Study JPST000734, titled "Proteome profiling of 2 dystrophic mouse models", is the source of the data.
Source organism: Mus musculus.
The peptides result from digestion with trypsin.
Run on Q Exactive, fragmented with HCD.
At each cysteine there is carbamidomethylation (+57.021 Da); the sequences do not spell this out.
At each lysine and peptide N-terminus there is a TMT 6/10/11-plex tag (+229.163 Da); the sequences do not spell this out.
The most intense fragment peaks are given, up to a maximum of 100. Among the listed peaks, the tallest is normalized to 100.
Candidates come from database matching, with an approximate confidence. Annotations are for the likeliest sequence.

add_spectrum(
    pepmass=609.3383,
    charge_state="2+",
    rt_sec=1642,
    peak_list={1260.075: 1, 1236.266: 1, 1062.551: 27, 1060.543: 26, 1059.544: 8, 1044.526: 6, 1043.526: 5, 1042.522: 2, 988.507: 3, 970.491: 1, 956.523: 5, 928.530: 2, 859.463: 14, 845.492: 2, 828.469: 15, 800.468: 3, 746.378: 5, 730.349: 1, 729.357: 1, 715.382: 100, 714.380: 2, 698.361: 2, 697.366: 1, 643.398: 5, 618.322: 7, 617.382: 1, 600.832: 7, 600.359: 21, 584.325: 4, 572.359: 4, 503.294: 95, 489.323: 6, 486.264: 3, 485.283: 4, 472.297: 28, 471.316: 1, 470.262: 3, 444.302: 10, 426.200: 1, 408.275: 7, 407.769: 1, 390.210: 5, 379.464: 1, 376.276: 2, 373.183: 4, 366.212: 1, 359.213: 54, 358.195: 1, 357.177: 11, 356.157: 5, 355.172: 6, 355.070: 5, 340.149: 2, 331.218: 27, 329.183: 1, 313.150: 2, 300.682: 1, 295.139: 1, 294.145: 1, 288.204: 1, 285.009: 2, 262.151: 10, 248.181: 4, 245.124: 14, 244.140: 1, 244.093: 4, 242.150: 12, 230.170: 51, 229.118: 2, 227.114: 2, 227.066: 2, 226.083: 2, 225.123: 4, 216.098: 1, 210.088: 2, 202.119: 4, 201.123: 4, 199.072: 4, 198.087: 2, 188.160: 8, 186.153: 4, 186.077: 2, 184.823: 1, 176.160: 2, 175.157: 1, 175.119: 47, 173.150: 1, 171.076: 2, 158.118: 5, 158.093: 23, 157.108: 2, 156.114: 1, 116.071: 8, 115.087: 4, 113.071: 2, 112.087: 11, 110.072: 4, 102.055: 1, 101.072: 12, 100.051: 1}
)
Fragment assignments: b_4 = 715.382, y_4 = 503.294, b_1 = 359.213, whole tag = 230.170, y_1 = 175.119, b_2 = 472.297, a_1 = 331.218, y_1-NH3 = 158.093, b_3 = 600.359, b_5 = 828.469, y_7 = 859.463, y_2-NH3 = 245.124, internal IQ = 242.150, imm(Q) = 101.072, internal IQD = 357.177, imm(R-NH3) = 112.087, y_2 = 262.151, a_2 = 444.302, y_5 = 618.322, b_6 = 956.523, y_3 = 390.210, y_6 = 746.378, internal QD = 244.093, y_4-H2O = 485.283, internal DL-CO = 201.123, y_3-NH3 = 373.183, a_3 = 572.359, a_5 = 800.468, internal IQDL = 470.262, y_4-NH3 = 486.264, internal QS-H2O = 198.087, b_4-NH3 = 698.361, a_6 = 928.530, y_1-H2O = 157.108, internal DL = 229.118, y_2-H2O = 244.140, internal QS = 216.098, internal LQS = 329.183, b_4-H2O = 697.366, y_6-NH3 = 729.357, imm(E) = 102.055
Best candidate: EIQDLQSR
Probability correct: 0.90
Other possibilities: ELQDIQSR 0.05
Calculated monoisotopic mass: 1216.6615 Da; Precursor mass error: +0.5 ppm; Matched intensity: 74%; Cleavages seen: 7 of 7; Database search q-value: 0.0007